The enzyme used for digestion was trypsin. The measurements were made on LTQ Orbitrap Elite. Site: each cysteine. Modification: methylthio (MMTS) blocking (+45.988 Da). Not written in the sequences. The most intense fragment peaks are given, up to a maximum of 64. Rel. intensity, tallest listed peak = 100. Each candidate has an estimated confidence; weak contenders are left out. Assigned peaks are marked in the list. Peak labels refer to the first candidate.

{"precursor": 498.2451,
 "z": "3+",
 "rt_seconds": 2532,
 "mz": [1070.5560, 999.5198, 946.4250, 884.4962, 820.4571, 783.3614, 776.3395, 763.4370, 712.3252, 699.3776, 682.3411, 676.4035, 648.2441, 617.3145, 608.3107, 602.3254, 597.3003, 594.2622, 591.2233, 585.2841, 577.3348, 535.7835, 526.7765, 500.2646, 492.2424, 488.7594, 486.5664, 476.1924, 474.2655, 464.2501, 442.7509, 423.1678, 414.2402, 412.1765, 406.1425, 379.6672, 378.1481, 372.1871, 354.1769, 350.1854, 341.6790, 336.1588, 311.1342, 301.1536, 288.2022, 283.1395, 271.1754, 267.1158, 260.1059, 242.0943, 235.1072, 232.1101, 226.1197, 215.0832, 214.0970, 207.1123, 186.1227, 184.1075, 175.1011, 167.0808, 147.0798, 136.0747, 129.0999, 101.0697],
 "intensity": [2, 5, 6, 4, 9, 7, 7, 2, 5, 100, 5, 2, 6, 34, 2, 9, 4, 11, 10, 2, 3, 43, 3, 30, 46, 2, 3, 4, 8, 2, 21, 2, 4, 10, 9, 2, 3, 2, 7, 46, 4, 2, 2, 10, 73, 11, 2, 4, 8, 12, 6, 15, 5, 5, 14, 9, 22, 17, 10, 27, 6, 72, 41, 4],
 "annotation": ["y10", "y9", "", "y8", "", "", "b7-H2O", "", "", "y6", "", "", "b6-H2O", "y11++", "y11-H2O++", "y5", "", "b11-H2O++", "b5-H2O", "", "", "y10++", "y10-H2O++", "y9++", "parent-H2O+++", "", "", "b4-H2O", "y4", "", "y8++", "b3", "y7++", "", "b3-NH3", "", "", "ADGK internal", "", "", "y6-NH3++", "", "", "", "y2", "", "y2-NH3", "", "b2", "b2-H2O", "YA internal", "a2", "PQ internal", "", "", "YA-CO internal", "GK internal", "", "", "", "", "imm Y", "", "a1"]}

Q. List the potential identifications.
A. QMYADGKPQADIR
Match probability: 0.99

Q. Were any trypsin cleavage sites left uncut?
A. Missed cleavages: none.

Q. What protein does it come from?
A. F-BAR domain-containing protein (HPBE_LOCUS9834, A0A3P7ZEG5), residues 297 to 309.

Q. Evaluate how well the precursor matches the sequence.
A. The calculated m/z is 498.2453, so the error is -0.4 ppm.